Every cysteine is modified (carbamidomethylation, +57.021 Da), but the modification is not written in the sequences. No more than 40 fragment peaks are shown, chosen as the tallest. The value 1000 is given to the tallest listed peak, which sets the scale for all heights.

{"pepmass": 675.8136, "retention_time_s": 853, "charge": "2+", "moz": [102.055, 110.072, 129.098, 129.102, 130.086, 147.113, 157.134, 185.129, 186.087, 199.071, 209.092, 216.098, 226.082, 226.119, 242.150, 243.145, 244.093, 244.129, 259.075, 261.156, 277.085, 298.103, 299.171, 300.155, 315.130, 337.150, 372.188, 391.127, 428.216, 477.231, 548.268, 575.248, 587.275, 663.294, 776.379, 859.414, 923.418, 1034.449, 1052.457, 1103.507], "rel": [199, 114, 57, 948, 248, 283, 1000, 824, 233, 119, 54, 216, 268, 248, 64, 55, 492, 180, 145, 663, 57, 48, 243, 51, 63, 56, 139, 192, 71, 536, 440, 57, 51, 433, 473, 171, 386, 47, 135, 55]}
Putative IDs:
  LANEM(+15.99)LDASENK - 99%
Mods: oxidation on M5 | Chemical formula: C54H91N15O23S | Error: -0.5 ppm | Share of listed intensity explained: 91% | Cleavages seen: 9 of 11 | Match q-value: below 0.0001 | Neutral mass: 1349.613 Da
Identified fragments: 157.134 a2, 129.102 y1-H2O, 185.129 b2, 261.156 y2, 477.231 y4, 244.093 internal-NE, 776.379 y7, 548.268 y5, 663.294 y6, 923.418 y8, 147.113 y1, 226.082 internal-NE-H2O, 130.086 y1-NH3, 299.171 b3, 186.087 internal-AN, 216.098 internal-NE-CO, 102.055 E immonium, 391.127 internal-NEM(+15.99), 244.129 y2-NH3, 859.414 y8-CH4SO, 259.075 internal-EM(+15.99)-H2O, 372.188 y3-H2O, 1052.457 y9, 428.216 b4, 315.130 internal-ANE, 575.248 b5, 277.085 internal-EM(+15.99), 243.145 y2-H2O, 300.155 internal-LDA, 1034.449 y9-H2O

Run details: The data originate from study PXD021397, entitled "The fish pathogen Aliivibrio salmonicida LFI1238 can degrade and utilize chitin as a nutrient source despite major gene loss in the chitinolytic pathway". Sample: Aliivibrio salmonicida LFI1238. Peptides were produced with trypsin as the protease. Fragmentation by HCD; spectra measured on Q Exactive.